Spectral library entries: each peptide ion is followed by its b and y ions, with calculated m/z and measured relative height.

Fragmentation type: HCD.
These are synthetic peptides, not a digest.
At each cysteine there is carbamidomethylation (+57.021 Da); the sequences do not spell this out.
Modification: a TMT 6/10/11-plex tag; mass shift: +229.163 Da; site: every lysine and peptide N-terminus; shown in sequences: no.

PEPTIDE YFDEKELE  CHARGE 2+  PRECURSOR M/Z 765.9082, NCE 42
655.3289,100.0 <b3>|393.2336,71.0 <b1>|747.4450,28.0 <y4>|784.3715,27.0 <b4>|876.4876,24.0 <y5>|540.3019,23.0 <b2>|1138.5829,14.0 <y7>|635.8396,13.0 <b6^2>
571.3184,11.0 <b5^2>|991.5145,9.0 <y6>|148.0604,3.0 <y1>

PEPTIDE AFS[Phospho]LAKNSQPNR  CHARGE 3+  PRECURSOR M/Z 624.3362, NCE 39
175.1190,100.0 <y1>|301.2073,70.0 <b1>|386.2146,49.0 <y3>|628.8672,46.0 <y9^2>|572.3253,33.0 <y8^2>|448.2757,28.0 <b2>|536.8067,22.0 <y7^2>|601.3052,16.0 <y5>
715.3482,13.0 <y6>|514.2732,10.0 <y4>|578.8302,7.0 <b6^2>|743.3970,5.0 <b9^2>|289.1619,4.0 <y2>|635.8517,4.0 <b7^2>|848.9448,4.0 <b11^2>

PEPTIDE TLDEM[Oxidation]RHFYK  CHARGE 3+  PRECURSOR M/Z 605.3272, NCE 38
559.3289,100.0 <b3>|539.3391,53.3 <y2>|688.3715,46.7 <b4>|376.2757,40.0 <y1>|686.4075,40.0 <y3>|823.4664,40.0 <y4>|412.2368,26.7 <y4^2>|490.2874,20.0 <y5^2>
563.8051,20.0 <y6^2>|331.2179,13.3 <b1>|496.2576,13.3 <b6^2>|628.3264,13.3 <y7^2>|444.3019,6.7 <b2>

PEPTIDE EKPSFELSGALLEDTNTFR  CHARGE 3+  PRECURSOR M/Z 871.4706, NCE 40
588.8369,100.0 <b6^2>|638.3256,71.0 <y5>|717.4056,50.0 <b9^2>|752.9242,42.0 <b10^2>|175.1190,29.0 <y1>|645.3789,29.0 <b7^2>|995.4792,29.0 <y8>|1323.6539,26.0 <y12>
688.8950,25.0 <b8^2>|882.3952,24.0 <y7>|524.3156,23.0 <b5^2>|359.2128,21.0 <b1>|1236.6219,18.0 <y11>|450.7814,17.0 <b4^2>|716.4707,17.0 <b2>|1108.5634,16.0 <y9>
753.3526,15.0 <y6>|358.7390,14.0 <b2^2>|809.4662,13.0 <b11^2>|1176.6665,13.0 <b6>|1436.7380,11.0 <y13>|322.1874,10.0 <y2>|1179.6005,9.0 <y10>|1896.9338,7.0 <y17>
537.2780,6.0 <y4>|900.5555,5.0 <b4>|1219.6464,5.0 <b18^2>|1504.8412,5.0 <b10>|423.2350,4.0 <y3>|1433.8041,4.0 <b9>|1565.7805,4.0 <y14>|1289.7506,3.0 <b7>
407.2654,2.0 <b3^2>|813.5234,2.0 <b3>|930.5296,2.0 <b13^2>|1376.7826,2.0 <b8>|1712.8490,2.0 <y15>

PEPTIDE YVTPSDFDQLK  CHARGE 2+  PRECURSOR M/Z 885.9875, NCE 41
393.2336,100.0 <b1>|492.3019,51.0 <b2>|376.2757,40.0 <y1>|593.3496,28.0 <b3>|617.4184,22.0 <y3>|489.3598,17.0 <y2>|892.4614,14.0 <b6>|879.5137,8.0 <y5>
1154.5568,8.0 <b8>|1178.6255,8.0 <y8>|732.4453,7.0 <y4>|994.5406,3.0 <y6>|777.4344,2.0 <b5>|1081.5728,2.0 <y7>|1279.6731,2.0 <y9>|1282.6154,1.0 <b9>

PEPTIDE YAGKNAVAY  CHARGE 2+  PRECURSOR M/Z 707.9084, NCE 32
581.8528,100.0 <b7^2>|532.3187,84.0 <b6^2>|617.3714,55.0 <b8^2>|496.8001,23.0 <b5^2>|393.2336,17.0 <b1>|1022.5832,12.0 <y8>|464.2707,9.0 <b2>|951.5461,6.0 <y7>
439.7787,5.0 <b4^2>|521.2921,3.0 <b3>|182.0812,2.0 <y1>|253.1183,2.0 <y2>|1063.6300,2.0 <b6>|894.5247,1.0 <y6>|992.5930,1.0 <b5>

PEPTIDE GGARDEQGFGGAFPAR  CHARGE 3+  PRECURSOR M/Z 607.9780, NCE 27
740.3625,100.0 <b13^2>|824.4075,57.0 <b15^2>|175.1190,49.0 <y1>|666.8283,48.0 <b12^2>|408.2141,39.0 <b6^2>|675.3573,37.0 <y7>|343.6928,31.0 <b5^2>|879.4471,20.0 <y9>
1007.5057,15.0 <y10>|343.2088,12.0 <y3>|618.3358,11.0 <y6>|822.4257,11.0 <y8>|472.2434,10.0 <b7^2>|574.2883,10.0 <b9^2>|788.8889,9.0 <b14^2>|1136.5483,9.0 <y11>
490.2773,8.0 <y4>|500.7541,8.0 <b8^2>|631.3098,8.0 <b11^2>|286.1793,5.0 <b4^2>|561.3143,5.0 <y5>|602.7991,5.0 <b10^2>|411.7165,4.0 <y8^2>|739.8604,4.0 <y14^2>

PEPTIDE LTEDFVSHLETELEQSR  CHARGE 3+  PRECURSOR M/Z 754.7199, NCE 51
688.3715,100.0 <b4>|343.2543,23.0 <b1>|835.4399,20.0 <b5>|175.1190,14.0 <y1>|573.3445,14.0 <b3>|444.3019,12.0 <b2>|390.2096,8.0 <y3>|632.3362,6.0 <y5>
934.5083,5.0 <b6>|262.1510,4.0 <y2>|862.4265,3.0 <y7>|991.4691,3.0 <y8>|1021.5403,3.0 <b7>|519.2521,2.0 <y4>|761.3788,2.0 <y6>|1104.5531,2.0 <y9>

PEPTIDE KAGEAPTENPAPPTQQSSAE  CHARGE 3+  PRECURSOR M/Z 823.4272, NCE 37
678.8798,100.0 <b9^2>|621.8583,37.0 <b8^2>|944.4319,19.0 <y9>|458.2868,15.0 <b5^2>|727.4062,14.0 <b10^2>|557.3370,13.0 <b7^2>|762.9247,13.0 <b11^2>|915.5664,13.0 <b5>
422.7683,10.0 <b4^2>|844.5293,9.0 <b4>|1356.7523,7.0 <b9>|506.8132,5.0 <b6^2>|219.0975,4.0 <y2>|587.4281,4.0 <b1>|148.0604,3.0 <y1>|1242.7095,3.0 <b8>
658.4652,2.0 <b2>|847.3792,2.0 <y8>|1113.6669,2.0 <b7>|358.2470,1.0 <b3^2>|715.4867,1.0 <b3>|1524.8423,1.0 <b11>

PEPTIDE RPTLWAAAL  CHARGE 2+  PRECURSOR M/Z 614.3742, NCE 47
442.2712,100.0 <b5^2>|477.7898,66.0 <b6^2>|132.1019,56.0 <y1>|386.2713,47.0 <b1>|697.4558,39.0 <b4>|203.1390,32.0 <y2>|349.2315,31.0 <b4^2>|883.5352,28.0 <b5>
513.3083,14.0 <b7^2>|954.5723,14.0 <b6>|584.3718,11.0 <b3>|1025.6094,3.0 <b7>|483.3241,1.0 <b2>

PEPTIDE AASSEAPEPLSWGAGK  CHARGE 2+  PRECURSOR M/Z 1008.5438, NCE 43
675.3511,100.0 <b5>|301.2073,62.0 <b1>|746.3882,58.0 <b6>|372.2444,45.0 <b2>|561.3558,45.0 <y4>|433.2972,44.0 <y2>|459.2765,40.0 <b3>|546.3085,32.0 <b4>
834.4671,30.0 <y6>|1044.6040,29.0 <y8>|747.4351,28.0 <y5>|376.2757,24.0 <y1>|504.3343,21.0 <y3>|972.4836,20.0 <b8>|1270.6993,11.0 <y10>|843.4410,5.0 <b7>
1341.7365,5.0 <y11>